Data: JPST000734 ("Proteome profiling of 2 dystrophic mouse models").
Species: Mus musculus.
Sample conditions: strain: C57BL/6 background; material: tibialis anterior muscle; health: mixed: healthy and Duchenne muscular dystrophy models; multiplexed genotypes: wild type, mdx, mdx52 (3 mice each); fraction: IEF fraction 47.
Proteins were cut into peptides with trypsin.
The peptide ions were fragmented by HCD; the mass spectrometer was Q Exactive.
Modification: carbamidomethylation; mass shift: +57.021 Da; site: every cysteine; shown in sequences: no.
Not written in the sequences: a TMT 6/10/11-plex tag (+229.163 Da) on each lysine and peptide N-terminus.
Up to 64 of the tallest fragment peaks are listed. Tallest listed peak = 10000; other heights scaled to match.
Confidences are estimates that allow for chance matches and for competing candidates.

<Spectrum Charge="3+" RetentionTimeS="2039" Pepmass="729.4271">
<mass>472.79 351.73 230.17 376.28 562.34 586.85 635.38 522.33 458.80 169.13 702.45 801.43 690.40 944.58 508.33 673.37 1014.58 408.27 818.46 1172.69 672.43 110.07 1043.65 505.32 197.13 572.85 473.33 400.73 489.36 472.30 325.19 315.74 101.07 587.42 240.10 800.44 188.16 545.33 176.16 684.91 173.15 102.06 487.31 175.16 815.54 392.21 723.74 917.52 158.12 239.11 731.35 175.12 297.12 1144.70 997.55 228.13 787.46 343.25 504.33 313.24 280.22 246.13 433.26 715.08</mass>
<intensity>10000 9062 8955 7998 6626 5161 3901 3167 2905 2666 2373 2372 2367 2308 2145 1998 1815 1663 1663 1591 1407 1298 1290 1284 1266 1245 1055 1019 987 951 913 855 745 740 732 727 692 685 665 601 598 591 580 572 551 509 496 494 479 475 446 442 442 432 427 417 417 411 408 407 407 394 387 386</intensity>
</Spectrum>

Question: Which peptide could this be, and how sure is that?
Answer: KDIEVEPVQQGEK
Assignment confidence: confident, 99%

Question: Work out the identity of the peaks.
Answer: Q immonium at 101.07, E immonium at 102.06, internal PV-CO at 169.13, internal PV at 197.13, internal VQ at 228.13, whole tag at 230.17, internal PVQ at 325.19, b2++ at 351.73, y1 at 376.28, y5-H2O++ at 400.73, b3++ at 408.27, b4++ at 472.79, y2-H2O at 487.31, y2 at 505.32, b5++ at 522.33, y3 at 562.34, b6++ at 586.85, b1 at 587.42, b7++ at 635.38, y4-NH3 at 673.37, b8++ at 684.91, y4 at 690.40, b2 at 702.45, y5-H2O at 800.44, y5-NH3 at 801.43, b3 at 815.54, y5 at 818.46, y6 at 917.52, b4 at 944.58, y7-NH3 at 997.55, y7 at 1014.58, b5 at 1043.65, a6 at 1144.70, b6 at 1172.69